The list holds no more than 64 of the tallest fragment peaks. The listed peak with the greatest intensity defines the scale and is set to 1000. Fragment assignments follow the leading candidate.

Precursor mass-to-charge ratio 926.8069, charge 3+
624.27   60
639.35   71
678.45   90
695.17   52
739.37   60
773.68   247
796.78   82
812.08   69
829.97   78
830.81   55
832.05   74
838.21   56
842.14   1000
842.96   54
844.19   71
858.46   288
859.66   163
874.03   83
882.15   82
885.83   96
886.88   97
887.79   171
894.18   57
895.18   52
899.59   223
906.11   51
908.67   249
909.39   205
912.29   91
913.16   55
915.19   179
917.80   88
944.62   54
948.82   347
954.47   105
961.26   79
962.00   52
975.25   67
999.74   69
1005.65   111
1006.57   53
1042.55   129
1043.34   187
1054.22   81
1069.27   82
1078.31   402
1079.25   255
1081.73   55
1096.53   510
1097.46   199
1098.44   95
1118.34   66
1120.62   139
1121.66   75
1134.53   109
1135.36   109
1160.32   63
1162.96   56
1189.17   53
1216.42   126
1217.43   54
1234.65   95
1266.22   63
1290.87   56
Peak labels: 858.46: y8, 1005.65: y9, 1120.62: y10, 842.14: y16²⁺, 948.82: y18²⁺, 1042.55: y20²⁺, 1078.31: y21²⁺, 1134.53: y22²⁺, 1216.42: y23²⁺, 624.27: b5, 1096.53: b10, 773.68: b15²⁺, 829.97: b16²⁺, 887.79: b17²⁺, 961.26: b18²⁺, 1160.32: b22²⁺, 1069.27: y21-H2O²⁺, 1006.57: y9+i, 1097.46: b10+i, 1121.66: y10+i
Peptide: EAFYIASTGRPGPVVIDFPSDVQNAK [90%]
Chemical formula: C126H192N32O39 | Intensity explained: 51% | Cleavages seen: 11 of 25 | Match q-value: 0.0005 | Observed mass: 2777.399 Da

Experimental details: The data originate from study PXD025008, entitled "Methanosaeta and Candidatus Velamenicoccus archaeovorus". The enzyme used for digestion was trypsin. Fragmentation by CID; spectra measured on LTQ Orbitrap Velos. Fragment m/z values are accurate only to about 0.5.